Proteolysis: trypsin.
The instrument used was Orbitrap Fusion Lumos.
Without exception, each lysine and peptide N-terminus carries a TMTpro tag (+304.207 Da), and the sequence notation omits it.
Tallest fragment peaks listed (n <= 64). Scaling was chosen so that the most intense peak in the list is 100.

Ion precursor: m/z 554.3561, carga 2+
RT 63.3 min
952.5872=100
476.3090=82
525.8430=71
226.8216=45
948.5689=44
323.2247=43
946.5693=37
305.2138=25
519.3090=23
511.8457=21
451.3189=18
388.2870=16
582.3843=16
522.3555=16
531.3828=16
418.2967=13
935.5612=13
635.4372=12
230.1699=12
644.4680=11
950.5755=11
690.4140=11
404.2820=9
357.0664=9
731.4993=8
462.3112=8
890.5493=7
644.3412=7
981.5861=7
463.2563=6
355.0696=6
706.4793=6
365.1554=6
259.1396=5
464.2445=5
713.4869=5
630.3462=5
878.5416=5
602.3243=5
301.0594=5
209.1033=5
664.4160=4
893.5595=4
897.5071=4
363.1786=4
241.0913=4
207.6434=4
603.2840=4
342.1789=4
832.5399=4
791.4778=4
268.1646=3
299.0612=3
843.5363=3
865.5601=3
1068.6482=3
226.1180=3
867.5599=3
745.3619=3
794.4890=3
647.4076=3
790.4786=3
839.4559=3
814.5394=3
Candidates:
#1 LLLSTTR (prob. 90%)
Elemental formula: C43[13C]7H91N11[15N]2O14
Mass error: -0.7 ppm
Intensity explained: 12%
Observed mass: 1106.698 Da
Annotation: 259.1396 -> y2-NH3 | 305.2138 -> intact tag | 418.2967 -> b1 | 464.2445 -> y4 | 531.3828 -> b2 | 644.4680 -> b3 | 690.4140 -> y6 | 713.4869 -> b4-H2O | 731.4993 -> b4 | 814.5394 -> b5-H2O | 832.5399 -> b5